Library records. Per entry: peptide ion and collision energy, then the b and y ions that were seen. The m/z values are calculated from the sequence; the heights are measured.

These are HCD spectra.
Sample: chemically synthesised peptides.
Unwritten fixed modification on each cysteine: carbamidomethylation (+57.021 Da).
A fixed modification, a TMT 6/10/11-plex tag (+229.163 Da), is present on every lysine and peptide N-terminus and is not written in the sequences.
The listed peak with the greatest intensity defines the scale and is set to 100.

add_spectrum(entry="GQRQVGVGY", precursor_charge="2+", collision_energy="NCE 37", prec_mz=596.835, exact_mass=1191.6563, peak_mz=[182.081,239.103,287.192,338.171,350.209,395.193,399.743,415.250,428.254,477.788,494.261,506.298,571.351,699.410,778.421,798.478,855.500,906.479,954.568,1011.590], int=[70,73,8,6,25,4,15,14,100,55,4,48,28,7,10,10,83,8,14,10], annotation=["y(1)","y(2)","b(1)","y(3)","b(4)(2+)","y(4)","b(5)(2+)","b(2)","b(6)(2+)","b(7)(2+)","y(5)","b(8)(2+)","b(3)","b(4)","y(7)","b(5)","b(6)","y(8)","b(7)","b(8)"])

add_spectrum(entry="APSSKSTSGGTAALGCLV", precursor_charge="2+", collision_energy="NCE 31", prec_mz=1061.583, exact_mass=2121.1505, peak_mz=[231.170,301.207,391.201,448.222,485.292,561.307,572.324,632.344,659.872,703.381,710.396,745.914,781.433,837.975,866.486,911.483,918.471,929.582,946.501,1003.043,1016.614,1117.662,1204.694,1318.737,1419.784,1490.822,1561.859,1674.943,1731.964,1821.958], int=[4,34,6,1,2,5,2,4,4,1,15,42,100,93,39,9,1,4,84,50,4,4,3,3,4,6,5,2,1,4], annotation=["y(2)","b(1)","y(3)","y(4)","b(3)","y(5)","b(4)","y(6)","b(10)(2+)","y(7)","b(11)(2+)","b(12)(2+)","b(13)(2+)","b(14)(2+)","b(15)(2+)","y(17)(2+)","y(10)","b(5)","b(16)(2+)","b(17)(2+)","b(6)","b(7)","b(8)","b(10)","b(11)","b(12)","b(13)","b(14)","b(15)","y(17)"])

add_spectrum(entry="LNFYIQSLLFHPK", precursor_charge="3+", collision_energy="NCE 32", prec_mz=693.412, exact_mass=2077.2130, peak_mz=[237.168,305.697,343.254,376.276,379.232,435.774,457.297,473.328,492.316,535.832,599.861,604.366,610.387,757.456,767.429,803.453,868.490,870.540,880.513,983.624,1008.572,1070.656,1095.604,1198.715,1208.688,1321.772,1468.840], int=[1,15,4,8,5,4,1,100,2,2,1,6,18,15,17,9,2,8,16,2,6,3,9,1,9,11,10], annotation=["y(2)(2+)","y(3)(2+)","b(1)","y(1)","y(4)(2+)","y(5)(2+)","b(2)","y(2)","y(6)(2+)","y(7)(2+)","y(8)(2+)","b(3)","y(3)","y(4)","b(4)","b(11)(2+)","y(12)(2+)","y(5)","b(5)","y(6)","b(6)","y(7)","b(7)","y(8)","b(8)","b(9)","b(10)"])

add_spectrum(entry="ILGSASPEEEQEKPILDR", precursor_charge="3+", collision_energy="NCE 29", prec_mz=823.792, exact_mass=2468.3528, peak_mz=[175.119,290.146,343.254,403.230,456.338,485.816,513.360,600.392,613.367,614.367,671.429,678.888,743.409,758.461,856.457,899.973,929.004,935.491,970.625,979.007,984.556,1007.518,1064.060,1113.599,1148.128,1242.641,1711.906], int=[100,6,83,5,28,19,14,19,35,24,24,10,13,48,25,7,15,6,11,8,14,31,35,12,28,14,6], annotation=["y(1)","y(2)","b(1)","y(3)","b(2)","y(6)(2+)","b(3)","b(4)","y(5)","y(8)(2+)","b(5)","y(9)(2+)","y(10)(2+)","b(6)","y(12)(2+)","y(13)(2+)","b(13)(2+)","y(14)(2+)","y(6)","y(15)(2+)","b(8)","y(16)(2+)","y(17)(2+)","b(9)","b(17)(2+)","b(10)","y(12)"])